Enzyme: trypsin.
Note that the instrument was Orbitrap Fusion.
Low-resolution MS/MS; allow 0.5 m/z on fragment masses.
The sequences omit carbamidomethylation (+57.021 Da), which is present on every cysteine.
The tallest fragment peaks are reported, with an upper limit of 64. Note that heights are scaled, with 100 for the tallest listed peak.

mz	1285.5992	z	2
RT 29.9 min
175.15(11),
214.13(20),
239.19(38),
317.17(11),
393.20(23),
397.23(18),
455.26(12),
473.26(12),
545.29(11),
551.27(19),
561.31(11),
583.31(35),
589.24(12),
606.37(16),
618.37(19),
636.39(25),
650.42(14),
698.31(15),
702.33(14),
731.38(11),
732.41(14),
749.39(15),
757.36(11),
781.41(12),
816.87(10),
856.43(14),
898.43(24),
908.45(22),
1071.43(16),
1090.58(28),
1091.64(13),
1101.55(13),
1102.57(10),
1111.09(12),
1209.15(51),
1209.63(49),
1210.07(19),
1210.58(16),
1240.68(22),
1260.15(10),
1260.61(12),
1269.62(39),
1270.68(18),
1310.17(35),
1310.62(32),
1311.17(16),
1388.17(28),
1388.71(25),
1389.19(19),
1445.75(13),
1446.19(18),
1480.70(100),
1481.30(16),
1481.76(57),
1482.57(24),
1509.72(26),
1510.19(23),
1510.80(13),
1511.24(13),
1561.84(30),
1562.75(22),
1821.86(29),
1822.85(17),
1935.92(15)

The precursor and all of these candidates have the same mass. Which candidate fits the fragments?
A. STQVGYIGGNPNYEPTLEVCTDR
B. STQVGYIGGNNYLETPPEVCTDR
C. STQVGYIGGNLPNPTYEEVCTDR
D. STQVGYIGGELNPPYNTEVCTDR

Choice C (STQVGYIGGNLPNPTYEEVCTDR). Totals of matched b and y ions: 10 for A, 9 for B, 13 for C and 8 for D.

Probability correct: 99%
Assigned peaks: y1 = 175.15, y4 = 551.27, y5 = 650.42, y7 = 908.45, y8 = 1071.43, y10 = 1269.62, y12 = 1480.70, y16 = 1821.86, b3 = 317.17, b5 = 473.26, b6 = 636.39, b7 = 749.39, b11 = 1090.58, b5-H2O = 455.26, b6-H2O = 618.37, b7-H2O = 731.38, b7-NH3 = 732.41, b11 isotope = 1091.64, y10 isotope = 1270.68, y16 isotope = 1822.85